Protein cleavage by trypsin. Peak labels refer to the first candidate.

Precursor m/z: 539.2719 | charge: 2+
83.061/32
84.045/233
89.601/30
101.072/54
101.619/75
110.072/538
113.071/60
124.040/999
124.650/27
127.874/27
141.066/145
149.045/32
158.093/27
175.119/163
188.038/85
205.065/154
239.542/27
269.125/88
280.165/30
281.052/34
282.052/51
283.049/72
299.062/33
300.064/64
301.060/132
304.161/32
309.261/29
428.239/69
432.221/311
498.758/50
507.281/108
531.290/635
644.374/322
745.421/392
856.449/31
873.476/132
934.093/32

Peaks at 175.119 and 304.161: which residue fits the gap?
Measured gap 129.042 versus residue mass 129.043: a match to glutamate (E).

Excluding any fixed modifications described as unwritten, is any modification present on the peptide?
Yes, the peptide carries oxidation on M2.

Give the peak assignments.
- y1 +R, 175.119
- y2 +E, 304.161
- y3 +Q, 432.221
- y4 +V, 531.290
- y5 +I, 644.374
- y6 +T, 745.421
- y7 +Q, 873.476
- b2 +GM[Oxidation], 205.065
- y1-NH3, 158.093
- y7-NH3, 856.449
- y7-H2O++, 428.239
- b2-CH4SO, 141.066
- b3-CH4SO, 269.125
- imm. E-H2O, 84.045
- imm. Q, 101.072

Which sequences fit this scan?
GM[Oxidation]QTIVQER (confidence 99%)

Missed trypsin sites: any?
The peptide contains none.

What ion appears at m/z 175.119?
m/z: 175.119 | Ion: y1 | Description: the last residue (R), charge 1+

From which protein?
Arginase (rocF, A0AAE7TRY7, Helicobacter pylori), residues 38 to 46.